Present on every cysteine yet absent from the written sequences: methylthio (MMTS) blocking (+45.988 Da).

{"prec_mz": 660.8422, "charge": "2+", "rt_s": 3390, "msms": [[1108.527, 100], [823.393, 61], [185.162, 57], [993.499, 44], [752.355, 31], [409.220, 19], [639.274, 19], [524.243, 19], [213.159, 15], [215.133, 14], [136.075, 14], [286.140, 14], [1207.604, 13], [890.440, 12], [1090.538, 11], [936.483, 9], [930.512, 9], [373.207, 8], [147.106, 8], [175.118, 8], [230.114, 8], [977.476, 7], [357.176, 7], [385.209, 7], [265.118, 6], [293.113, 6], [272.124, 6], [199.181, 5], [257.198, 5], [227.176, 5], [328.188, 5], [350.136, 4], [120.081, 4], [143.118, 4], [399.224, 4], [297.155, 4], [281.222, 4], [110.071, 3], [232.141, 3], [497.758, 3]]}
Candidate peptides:
- IVDGLAIN[Deamidated]DFSR 0.99
Formula: C58H93N15O20 | Calculated monoisotopic mass: 1319.6721 Da | Precursor error: -1.7 ppm | Explained intensity: 75% | Backbone bonds with an ion: 10 of 11 | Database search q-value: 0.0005 | Neutral mass: 1319.670 Da
Peak assignments:
F immonium	120.08
y1	175.12
a2	185.16
b2	213.16
internal VDG	272.12
internal DGL	286.14
b3	328.19
internal DFS	350.14
internal DGLA	357.18
b4	385.21
y3	409.22
y4	524.24
y5	639.27
y6	752.36
y7	823.39
y8	936.48
y9	993.50
y10	1108.53
y11	1207.60

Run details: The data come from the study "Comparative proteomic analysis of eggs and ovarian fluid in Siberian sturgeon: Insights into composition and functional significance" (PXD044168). Sample source (organism): Acipenser baerii. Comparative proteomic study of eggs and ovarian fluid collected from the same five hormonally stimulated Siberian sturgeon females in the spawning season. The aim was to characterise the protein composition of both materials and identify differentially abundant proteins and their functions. Peptides were generated by digestion with trypsin. Run on Orbitrap Exploris 480.